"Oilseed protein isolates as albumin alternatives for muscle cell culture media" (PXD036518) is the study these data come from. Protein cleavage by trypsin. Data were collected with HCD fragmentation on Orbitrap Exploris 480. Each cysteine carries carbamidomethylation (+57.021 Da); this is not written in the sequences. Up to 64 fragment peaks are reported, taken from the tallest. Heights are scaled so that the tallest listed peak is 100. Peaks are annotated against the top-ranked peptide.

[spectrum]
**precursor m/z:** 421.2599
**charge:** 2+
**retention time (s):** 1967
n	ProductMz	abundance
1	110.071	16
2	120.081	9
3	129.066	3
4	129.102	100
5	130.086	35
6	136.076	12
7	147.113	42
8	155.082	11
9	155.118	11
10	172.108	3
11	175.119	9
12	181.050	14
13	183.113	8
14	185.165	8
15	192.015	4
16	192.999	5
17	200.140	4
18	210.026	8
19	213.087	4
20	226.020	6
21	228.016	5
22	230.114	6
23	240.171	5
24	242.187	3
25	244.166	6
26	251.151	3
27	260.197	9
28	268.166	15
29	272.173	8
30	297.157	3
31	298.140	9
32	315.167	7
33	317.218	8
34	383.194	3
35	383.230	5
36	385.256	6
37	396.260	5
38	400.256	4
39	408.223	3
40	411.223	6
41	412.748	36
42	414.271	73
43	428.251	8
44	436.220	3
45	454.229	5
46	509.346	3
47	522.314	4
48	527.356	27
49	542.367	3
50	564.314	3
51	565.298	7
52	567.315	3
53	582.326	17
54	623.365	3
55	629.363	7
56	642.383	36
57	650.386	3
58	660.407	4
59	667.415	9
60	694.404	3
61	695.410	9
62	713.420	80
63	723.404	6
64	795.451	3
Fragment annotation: 147.11 y1+; 260.20 y2+; 317.22 y3+; 414.27 y4+; 527.36 y5+; 642.38 y6+; 713.42 y7+; 200.14 b2+; 315.17 b3+; 428.25 b4+; 582.33 b6+; 695.41 b7+; 129.10 y1-H2O+; 130.09 y1-NH3+; 242.19 y2-H2O+; 396.26 y4-H2O+; 183.11 b2-NH3+; 297.16 b3-H2O+; 298.14 b3-NH3+; 411.22 b4-NH3+; 564.31 b6-H2O+; 565.30 b6-NH3+; 400.26 a4+; 667.42 a7+; 412.75 precursor-NH3++; 155.08 internal PG; 268.17 internal LPG; 383.19 internal DLPG
Best hit: KADLPGLK (confidence 90%) / KADIPGLK (confidence 5%)
Intensity explained: 73%; Bond coverage: 7 of 7; Precursor neutral mass: 840.505 Da; Order not fixed by the main ion series: none